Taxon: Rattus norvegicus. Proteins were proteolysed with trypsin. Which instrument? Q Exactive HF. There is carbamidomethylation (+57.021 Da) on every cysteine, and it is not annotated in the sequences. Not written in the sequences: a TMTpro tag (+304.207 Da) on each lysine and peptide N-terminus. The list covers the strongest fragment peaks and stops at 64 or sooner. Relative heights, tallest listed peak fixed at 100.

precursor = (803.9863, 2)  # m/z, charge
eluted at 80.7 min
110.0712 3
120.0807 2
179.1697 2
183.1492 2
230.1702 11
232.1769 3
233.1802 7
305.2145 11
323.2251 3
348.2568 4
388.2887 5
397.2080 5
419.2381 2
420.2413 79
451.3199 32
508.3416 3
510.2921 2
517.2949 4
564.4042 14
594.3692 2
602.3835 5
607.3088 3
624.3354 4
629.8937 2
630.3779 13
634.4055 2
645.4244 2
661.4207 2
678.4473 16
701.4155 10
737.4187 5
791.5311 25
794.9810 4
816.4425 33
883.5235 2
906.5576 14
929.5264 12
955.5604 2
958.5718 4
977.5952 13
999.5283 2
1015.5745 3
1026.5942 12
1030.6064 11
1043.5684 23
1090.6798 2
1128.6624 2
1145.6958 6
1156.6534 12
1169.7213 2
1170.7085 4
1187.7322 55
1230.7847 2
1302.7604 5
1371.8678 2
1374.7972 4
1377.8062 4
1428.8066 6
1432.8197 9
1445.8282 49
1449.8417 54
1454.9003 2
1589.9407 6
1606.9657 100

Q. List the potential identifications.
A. DPLADLNIK
P(correct): 99%

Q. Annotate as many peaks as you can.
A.
305.2145 → tag ion
397.2080 → internal PLAD
420.2413 → b1
451.3199 → y1
510.2921 → internal PLADL
517.2949 → b2
564.4042 → y2
594.3692 → y8^2+
602.3835 → a3
624.3354 → internal PLADLN
630.3779 → b3
661.4207 → y3-17
678.4473 → y3
701.4155 → b4
791.5311 → y4
794.9810 → precursor-18^2+
816.4425 → b5
906.5576 → y5
929.5264 → b6
977.5952 → y6
1015.5745 → a7
1043.5684 → b7
1090.6798 → y7
1128.6624 → a8
1156.6534 → b8
1169.7213 → y8-18
1170.7085 → y8-17
1187.7322 → y8
1606.9657 → precursor

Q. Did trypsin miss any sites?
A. None were missed.

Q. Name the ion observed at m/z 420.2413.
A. m/z 420.2413 corresponds to b1, i.e. the first residue (D), charge 1+.